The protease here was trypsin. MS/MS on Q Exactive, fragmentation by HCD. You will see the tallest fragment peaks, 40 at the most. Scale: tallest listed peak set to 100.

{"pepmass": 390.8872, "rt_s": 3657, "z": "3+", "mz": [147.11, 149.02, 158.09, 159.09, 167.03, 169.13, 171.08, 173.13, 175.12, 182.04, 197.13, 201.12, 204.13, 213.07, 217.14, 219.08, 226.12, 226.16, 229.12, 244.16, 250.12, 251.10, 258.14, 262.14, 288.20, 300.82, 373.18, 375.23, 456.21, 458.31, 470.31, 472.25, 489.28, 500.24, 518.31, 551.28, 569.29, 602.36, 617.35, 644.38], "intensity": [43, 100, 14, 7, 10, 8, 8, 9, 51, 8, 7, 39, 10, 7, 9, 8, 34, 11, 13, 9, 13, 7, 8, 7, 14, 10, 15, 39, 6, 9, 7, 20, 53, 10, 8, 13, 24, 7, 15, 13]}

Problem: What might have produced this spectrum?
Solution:
#1 PKDIDINSIR (0.99)

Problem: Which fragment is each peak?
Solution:
- 158.09: y1-17
- 175.12: y1
- 226.16: b2
- 288.20: y2
- 375.23: y3
- 472.25: y4-17
- 489.28: y4
- 551.28: b5-18
- 569.29: b5
- 602.36: y5

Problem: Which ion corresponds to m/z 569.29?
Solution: The signal at m/z 569.29 corresponds to b5, namely the first 5 residues (PKDID), charge 1+.

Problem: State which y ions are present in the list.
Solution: y1, y2, y3, y4 and y5.

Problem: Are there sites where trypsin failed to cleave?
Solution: The peptide has 1, after K2.

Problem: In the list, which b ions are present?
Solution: b2 and b5.